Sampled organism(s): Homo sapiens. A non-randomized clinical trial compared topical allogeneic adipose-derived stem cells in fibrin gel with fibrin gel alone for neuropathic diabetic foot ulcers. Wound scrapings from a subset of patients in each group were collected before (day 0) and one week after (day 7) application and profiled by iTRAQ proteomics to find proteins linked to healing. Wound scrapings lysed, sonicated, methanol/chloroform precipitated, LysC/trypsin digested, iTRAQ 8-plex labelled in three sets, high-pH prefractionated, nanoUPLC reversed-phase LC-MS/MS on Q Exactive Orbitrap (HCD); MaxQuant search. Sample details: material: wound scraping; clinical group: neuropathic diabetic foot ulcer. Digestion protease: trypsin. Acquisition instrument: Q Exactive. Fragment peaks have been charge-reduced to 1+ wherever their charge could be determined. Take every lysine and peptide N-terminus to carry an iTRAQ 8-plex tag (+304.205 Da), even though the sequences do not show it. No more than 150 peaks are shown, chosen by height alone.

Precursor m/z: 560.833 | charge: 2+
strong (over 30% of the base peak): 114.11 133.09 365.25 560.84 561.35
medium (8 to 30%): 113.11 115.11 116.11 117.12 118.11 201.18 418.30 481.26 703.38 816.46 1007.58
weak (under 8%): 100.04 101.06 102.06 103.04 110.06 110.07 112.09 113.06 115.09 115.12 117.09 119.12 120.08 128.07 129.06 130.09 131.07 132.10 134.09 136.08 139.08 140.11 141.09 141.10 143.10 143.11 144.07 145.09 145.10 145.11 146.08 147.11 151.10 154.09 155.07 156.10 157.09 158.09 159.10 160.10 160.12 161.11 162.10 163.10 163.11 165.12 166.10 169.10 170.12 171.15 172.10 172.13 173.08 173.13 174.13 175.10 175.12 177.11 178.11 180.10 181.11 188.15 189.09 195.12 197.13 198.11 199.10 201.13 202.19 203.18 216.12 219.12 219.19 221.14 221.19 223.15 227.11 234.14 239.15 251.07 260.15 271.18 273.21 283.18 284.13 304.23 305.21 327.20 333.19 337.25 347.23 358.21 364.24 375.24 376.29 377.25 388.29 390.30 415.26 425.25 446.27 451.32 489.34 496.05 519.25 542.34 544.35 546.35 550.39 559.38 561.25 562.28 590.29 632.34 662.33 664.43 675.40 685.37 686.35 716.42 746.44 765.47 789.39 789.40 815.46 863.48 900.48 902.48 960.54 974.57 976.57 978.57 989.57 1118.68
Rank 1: IAGEASRL, strong
Modified residues: only the fixed ones | Formula: C41[13C]7H85N14[15N]O15 | Share of listed intensity explained: 36% | Bonds covered: 6 of 7 | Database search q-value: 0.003 | Measured neutral mass: 1119.651 Da | Termini: one end was not made by the enzyme
Labelled peaks: imm(E) at 102.06, imm(R-NH3) at 112.09, reporter ion at 113.11, reporter ion at 114.11, reporter ion at 115.11, reporter ion at 115.12, reporter ion at 116.11, reporter ion at 117.12, reporter ion at 118.11, reporter ion at 119.12, y1 at 132.10, y2-NH3 at 271.18, tag ion at 305.21, y3-NH3 at 358.21, y3 at 375.24, a1 at 390.30, b1 at 418.30, y4 at 446.27, b2 at 489.34, b3 at 546.35, precursor++ at 560.84, y6 at 632.34, b4 at 675.40, y7-H2O at 685.37, y7-NH3 at 686.35, y7 at 703.38, b5 at 746.44, b6-H2O at 815.46, b7 at 989.57